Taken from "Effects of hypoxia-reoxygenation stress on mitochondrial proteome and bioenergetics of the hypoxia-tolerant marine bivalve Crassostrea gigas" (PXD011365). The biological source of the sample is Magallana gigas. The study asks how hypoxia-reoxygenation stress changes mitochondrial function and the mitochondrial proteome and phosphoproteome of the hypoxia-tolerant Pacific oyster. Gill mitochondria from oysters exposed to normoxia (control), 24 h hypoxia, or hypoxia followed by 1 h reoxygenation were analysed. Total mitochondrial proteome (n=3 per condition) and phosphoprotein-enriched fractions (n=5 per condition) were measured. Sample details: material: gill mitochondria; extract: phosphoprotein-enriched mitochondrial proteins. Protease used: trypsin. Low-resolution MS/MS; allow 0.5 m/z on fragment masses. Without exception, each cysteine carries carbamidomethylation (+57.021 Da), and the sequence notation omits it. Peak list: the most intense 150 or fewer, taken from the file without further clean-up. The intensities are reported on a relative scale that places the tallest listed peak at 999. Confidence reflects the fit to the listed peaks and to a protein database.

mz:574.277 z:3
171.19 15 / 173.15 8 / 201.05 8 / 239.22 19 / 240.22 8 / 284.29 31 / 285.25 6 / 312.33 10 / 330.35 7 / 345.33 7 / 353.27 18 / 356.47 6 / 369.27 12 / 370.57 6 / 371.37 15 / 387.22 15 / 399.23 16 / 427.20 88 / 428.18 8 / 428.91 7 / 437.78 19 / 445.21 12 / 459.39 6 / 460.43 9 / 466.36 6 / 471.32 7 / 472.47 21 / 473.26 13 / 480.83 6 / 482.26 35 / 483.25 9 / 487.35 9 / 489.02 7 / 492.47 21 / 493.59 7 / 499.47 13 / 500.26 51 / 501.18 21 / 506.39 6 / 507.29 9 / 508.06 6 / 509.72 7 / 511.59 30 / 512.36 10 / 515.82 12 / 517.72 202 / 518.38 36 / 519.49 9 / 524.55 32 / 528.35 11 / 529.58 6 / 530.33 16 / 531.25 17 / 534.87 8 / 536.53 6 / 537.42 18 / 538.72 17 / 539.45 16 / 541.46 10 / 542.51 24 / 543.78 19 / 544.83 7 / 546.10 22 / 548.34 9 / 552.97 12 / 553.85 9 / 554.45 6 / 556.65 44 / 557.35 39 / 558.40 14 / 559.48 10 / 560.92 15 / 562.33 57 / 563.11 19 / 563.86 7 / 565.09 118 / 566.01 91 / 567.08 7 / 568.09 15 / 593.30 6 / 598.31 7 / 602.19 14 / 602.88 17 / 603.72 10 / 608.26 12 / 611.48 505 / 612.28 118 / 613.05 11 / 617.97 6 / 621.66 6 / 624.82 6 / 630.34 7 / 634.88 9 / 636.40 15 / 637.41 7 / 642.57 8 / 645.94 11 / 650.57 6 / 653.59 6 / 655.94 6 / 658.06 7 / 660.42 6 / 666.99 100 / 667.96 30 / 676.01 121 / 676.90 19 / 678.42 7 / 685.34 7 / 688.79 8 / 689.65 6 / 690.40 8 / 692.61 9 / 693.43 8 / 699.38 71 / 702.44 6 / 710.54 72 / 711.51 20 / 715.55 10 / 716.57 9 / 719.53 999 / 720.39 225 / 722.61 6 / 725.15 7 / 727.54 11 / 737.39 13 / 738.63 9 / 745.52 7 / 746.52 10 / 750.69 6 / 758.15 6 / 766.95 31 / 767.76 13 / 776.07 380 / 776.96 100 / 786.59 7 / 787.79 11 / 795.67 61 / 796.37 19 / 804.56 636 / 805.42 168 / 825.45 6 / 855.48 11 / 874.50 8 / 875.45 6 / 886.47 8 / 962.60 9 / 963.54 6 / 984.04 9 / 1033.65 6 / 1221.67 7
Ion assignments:
611.48: y10²⁺
676.01: y11²⁺ +E
719.53: y12²⁺ +S
776.07: y13²⁺ +I
517.72: y13³⁺
804.56: y14²⁺ +G
284.29: b3 +IGI
500.26: b5 +SE
666.99: y11-H2O²⁺
710.54: y12-H2O²⁺
766.95: y13-H2O²⁺
482.26: b5-H2O
483.25: b5-H2O isotope
501.18: b5 isotope
Match: IGISEPSYHTETVCK
Posterior probability: 0.99
Competing matches: none
Calculated mass: 1719.8138 Da
Explained intensity: 56%
Bonds covered: 5 of 14
Order taken from the database: P6-K15